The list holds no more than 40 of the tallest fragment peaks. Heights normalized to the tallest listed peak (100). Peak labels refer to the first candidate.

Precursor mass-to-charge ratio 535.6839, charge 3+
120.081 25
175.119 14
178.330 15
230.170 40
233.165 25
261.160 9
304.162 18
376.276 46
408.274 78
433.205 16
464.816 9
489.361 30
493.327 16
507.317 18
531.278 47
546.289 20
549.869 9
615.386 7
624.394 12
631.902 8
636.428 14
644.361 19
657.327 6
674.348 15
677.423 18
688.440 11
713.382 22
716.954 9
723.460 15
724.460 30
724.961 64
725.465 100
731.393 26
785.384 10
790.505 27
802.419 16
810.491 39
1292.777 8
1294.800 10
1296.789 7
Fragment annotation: 230.170 whole tag, 376.276 y1, 408.274 b3^2+, 464.816 b4^2+, 493.327 b5^2+, 507.317 y2, 549.869 b6^2+, 615.386 b7^2+, 631.902 y7^2+, 677.423 y4, 790.505 y5
Suggested sequence: (+229.16)-LK(+229.16)DLGIMK(+229.16)
Probability: 99%
Mods: a TMT 6/10/11-plex tag on the N-terminus, a TMT 6/10/11-plex tag on K2 and a TMT 6/10/11-plex tag on K8
Monoisotopic mass: 1604.0304 Da
Precursor mass error: -0.3 ppm
Backbone bonds with an ion: 6 of 7
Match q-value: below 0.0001
Organism: Homo sapiens
Stretches of unproven order: K2-D3

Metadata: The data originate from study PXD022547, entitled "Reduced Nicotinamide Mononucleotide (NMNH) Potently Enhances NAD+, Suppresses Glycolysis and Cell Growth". Sample organism: Homo sapiens. Conditions of this sample: material: cultured cells. Peptides were produced with trypsin as the protease. Fragment spectra were generated by HCD and measured on Orbitrap Fusion Lumos.